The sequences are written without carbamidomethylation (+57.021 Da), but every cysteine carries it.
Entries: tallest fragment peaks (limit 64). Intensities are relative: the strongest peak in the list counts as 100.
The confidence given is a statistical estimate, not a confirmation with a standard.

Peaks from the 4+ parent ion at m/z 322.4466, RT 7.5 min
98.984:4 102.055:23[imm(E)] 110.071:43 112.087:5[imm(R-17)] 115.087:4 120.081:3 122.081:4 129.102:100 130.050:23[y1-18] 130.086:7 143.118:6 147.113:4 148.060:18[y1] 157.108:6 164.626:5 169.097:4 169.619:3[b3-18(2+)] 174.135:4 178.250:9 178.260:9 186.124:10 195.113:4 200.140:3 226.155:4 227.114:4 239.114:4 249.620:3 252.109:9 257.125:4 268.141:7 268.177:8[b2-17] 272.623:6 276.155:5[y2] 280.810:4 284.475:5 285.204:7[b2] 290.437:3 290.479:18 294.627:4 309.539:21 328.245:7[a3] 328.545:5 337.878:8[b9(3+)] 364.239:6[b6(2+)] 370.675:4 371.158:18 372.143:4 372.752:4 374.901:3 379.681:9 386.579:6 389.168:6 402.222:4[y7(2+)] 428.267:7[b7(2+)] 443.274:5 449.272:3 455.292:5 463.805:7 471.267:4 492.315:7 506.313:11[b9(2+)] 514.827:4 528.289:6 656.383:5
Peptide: RKAKSRQVGKE (confident, 99%)
Modifications: none; Molecular formula: C53H99N21O16; Theoretical neutral mass: 1285.7579 Da; Backbone bonds with an ion: 6 of 10; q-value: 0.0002; Residues whose order the peaks leave open: R1-K2, A3-K4, S5-R6, V8-G9

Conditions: Sample organism: Homo sapiens. The enzyme used for digestion was Glu-C. The measurements used Orbitrap Fusion Lumos as the mass spectrometer and HCD for fragmentation.